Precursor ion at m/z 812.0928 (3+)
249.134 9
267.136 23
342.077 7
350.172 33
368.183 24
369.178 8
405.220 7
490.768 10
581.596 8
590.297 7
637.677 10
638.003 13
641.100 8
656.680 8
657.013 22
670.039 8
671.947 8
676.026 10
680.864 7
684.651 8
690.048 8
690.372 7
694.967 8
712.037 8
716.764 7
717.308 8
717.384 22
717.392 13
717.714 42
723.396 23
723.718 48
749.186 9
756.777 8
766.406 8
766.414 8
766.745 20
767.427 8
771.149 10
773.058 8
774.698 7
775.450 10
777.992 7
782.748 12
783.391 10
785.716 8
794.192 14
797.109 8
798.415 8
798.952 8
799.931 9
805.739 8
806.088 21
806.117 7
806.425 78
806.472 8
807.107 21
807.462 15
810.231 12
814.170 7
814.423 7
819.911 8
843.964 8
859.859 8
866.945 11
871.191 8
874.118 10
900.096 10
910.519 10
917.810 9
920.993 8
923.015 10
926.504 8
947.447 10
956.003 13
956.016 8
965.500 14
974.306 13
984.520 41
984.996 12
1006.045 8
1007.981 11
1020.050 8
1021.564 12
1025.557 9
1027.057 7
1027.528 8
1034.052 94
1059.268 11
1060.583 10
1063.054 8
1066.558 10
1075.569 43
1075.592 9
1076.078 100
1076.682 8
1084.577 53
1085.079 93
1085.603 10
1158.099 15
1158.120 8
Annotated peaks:
y2 267.14
y3-18 350.17
y3 368.18
b4 405.22
b6 590.30
b14^2 798.95
precursor-18^3 806.09
precursor-17^3 806.43
b8-18 814.42
b17^2 956.00
b18^2 984.52
b19^2 1034.05
b20-18^2 1075.57
b20-17^2 1076.08
b20^2 1084.58
b20^2 M+1 1085.08
b21^2 1158.10
Proposed sequence: AAYVNAIEKVFKVYNEAGVTFT, probability 90%
Monoisotopic mass: 2433.2580 Da
Precursor error: -0.6 ppm
Source protein: Glutamate dehydrogenase 1, mitochondrial (Glud1, P26443)
Residues: 537-558
Order taken from the database: A1-V4, N5-A6, I7-Y14, N15-A17

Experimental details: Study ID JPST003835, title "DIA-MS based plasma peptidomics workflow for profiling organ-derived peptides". The biological material was derived from Mus musculus. Sample conditions: material: liver; extract: endogenous peptide extract. Protease: none. Acquisition instrument: timsTOF HT.